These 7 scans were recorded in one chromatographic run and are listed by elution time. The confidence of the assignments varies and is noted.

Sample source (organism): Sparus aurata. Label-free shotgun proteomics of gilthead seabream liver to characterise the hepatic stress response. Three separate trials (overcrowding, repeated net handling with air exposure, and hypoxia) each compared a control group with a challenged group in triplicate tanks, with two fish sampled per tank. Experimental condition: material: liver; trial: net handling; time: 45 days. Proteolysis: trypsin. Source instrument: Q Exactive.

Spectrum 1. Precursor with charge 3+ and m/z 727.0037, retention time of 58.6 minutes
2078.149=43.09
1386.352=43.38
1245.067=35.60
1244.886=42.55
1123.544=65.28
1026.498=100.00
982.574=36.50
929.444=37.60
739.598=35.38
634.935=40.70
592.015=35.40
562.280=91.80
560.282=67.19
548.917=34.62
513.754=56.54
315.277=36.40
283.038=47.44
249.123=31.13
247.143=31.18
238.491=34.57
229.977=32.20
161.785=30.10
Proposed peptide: FKEDFTC(cam)QPPGGPSAPC(cam)GVK (tentative, 60%)
Observed mass: 2177.989 Da
Matched peaks: 560.282 = y5, 929.444 = y10, 1026.498 = y11, 513.754 = y11(2+), 1123.544 = y12, 562.280 = y12(2+), 249.123 = int. FT

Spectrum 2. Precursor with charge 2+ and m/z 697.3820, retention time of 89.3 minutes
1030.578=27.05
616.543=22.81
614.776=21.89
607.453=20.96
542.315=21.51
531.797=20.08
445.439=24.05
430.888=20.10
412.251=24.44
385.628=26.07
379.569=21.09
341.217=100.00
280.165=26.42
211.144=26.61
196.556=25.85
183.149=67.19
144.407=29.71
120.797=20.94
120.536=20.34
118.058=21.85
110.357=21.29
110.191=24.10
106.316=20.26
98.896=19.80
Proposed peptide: PLSIEDVEVAPPK (leaning, 75%)
Observed mass: 1392.749 Da
Matched peaks: 341.217 = y3, 412.251 = y4, 211.144 = b2, 280.165 = b3-H2O, 183.149 = a2

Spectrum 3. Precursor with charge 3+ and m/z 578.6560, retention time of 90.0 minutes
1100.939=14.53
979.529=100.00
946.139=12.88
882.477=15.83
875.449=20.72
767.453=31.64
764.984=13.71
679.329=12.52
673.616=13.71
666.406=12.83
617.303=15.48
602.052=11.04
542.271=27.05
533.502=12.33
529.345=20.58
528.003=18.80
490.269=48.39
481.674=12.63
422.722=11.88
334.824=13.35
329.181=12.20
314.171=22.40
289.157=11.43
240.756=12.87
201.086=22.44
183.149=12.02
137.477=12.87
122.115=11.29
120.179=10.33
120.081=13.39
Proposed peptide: LSQLAELPDTHQLLR (fairly confident, 90%)
Chemical formula: C76H128N22O24 | Precursor mass error: -0.6 ppm | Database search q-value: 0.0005 | Observed mass: 1732.946 Da
Matched peaks: 529.345 = y4, 666.406 = y5, 767.453 = y6, 882.477 = y7, 979.529 = y8, 490.269 = y8(2+), 329.181 = b3, 201.086 = int. AE, 314.171 = int. LAE

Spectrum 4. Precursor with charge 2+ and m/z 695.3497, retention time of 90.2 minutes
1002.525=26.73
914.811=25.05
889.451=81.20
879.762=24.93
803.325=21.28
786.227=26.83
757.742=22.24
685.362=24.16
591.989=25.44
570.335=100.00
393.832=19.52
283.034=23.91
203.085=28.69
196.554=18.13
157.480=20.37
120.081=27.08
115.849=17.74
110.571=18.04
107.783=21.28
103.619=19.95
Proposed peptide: MAANLGFN(deam)GPLQR (fairly confident, 90%)
Chemical formula: C60H96N18O18S | Precursor mass error: -1.6 ppm | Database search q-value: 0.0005 | Observed mass: 1388.685 Da
Matched peaks: 570.335 = y5, 685.362 = y6, 889.451 = y8, 203.085 = b2, 120.081 = imm(F)

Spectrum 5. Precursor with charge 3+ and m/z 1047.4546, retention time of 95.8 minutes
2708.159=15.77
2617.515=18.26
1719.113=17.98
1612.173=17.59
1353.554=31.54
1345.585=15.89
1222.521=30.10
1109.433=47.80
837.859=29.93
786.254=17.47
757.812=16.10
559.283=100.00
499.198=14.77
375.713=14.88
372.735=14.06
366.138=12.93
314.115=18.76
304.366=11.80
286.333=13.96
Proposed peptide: C(pyrocam)GLANPHTTHC(cam)LGSGQIMISC(cam)MGDPSGNGK (tentative, 40%)
Observed mass: 3139.342 Da
Matched peaks: 559.283 = y6, 1109.433 = y11, 1222.521 = y12, 1353.554 = y13, 314.115 = b3, 499.198 = b5, 1345.585 = b12, 837.859 = b16(2+)

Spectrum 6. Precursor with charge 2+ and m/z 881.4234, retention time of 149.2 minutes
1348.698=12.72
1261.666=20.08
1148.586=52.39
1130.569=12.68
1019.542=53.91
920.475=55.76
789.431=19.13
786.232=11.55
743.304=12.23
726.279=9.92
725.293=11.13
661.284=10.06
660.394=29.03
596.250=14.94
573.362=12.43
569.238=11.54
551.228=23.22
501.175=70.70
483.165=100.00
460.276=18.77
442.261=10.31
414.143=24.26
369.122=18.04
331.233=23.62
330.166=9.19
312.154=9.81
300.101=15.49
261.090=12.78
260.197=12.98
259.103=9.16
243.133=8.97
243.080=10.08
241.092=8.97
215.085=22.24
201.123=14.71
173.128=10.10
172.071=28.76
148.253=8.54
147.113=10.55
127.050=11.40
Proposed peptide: C(pyrocam)VGNSLEVMESLEALK (leaning, 75%)
Observed mass: 1760.832 Da
Matched peaks: 147.113 = y1, 260.197 = y2, 331.233 = y3, 460.276 = y4, 573.362 = y5, 660.394 = y6, 789.431 = y7, 920.475 = y8, 1019.542 = y9, 1148.586 = y10, 1261.666 = y11, 1348.698 = y12, 243.080 = b2, 300.101 = b3, 414.143 = b4, 501.175 = b5, 743.304 = b7, 442.261 = y4-H2O, 1130.569 = y10-H2O, 483.165 = b5-H2O, 596.250 = b6-H2O, 725.293 = b7-H2O, 726.279 = b7-NH3, 215.085 = a2, 172.071 = int. GN, 173.128 = int. SL-CO, 201.123 = int. SL, 241.092 = int. GNS-H2O, 243.133 = int. LE, 259.103 = int. GNS, 261.090 = int. ME, 312.154 = int. SLE-H2O, 330.166 = int. SLE

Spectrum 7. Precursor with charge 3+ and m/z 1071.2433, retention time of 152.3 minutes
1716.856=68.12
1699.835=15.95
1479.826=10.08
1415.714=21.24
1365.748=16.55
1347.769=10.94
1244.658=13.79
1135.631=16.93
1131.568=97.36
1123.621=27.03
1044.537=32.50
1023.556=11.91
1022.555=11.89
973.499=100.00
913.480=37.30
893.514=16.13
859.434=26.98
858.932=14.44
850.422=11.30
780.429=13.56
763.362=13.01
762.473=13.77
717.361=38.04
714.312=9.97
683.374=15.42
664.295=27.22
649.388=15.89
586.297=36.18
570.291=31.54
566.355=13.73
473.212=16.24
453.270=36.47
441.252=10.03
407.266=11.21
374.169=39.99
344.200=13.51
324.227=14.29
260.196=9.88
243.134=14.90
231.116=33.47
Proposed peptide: MVLPFEPVPIIEIP(ox)GFGNLSAPLVC(cam)DELK as its M+1 isotope (leaning, 65%); alternatively MVLPFEPVP(ox)IIEIPGFGNLSAPLVC(cam)DELK as its M+1 isotope (doubtful, 25%)
Localization is not certain.
Observed mass: 3210.708 Da (M+1 peak)
Matched peaks under the best match: 260.196 = y2, 664.295 = y5, 763.362 = y6, 973.499 = y8, 1044.537 = y9, 1131.568 = y10, 1244.658 = y11, 1415.714 = y13, 231.116 = b2, 344.200 = b3, 441.252 = b4, 717.361 = b6, 913.480 = b8, 1123.621 = b10, 1365.748 = b12, 243.134 = int. IE, 324.227 = int. PII, 374.169 = int. PFE, 407.266 = int. PVPI, 453.270 = int. PIIE, 566.355 = int. PIIEI, 570.291 = int. PFEPV, 649.388 = int. PVPIIE, 714.312 = int. PLVC(cam)DE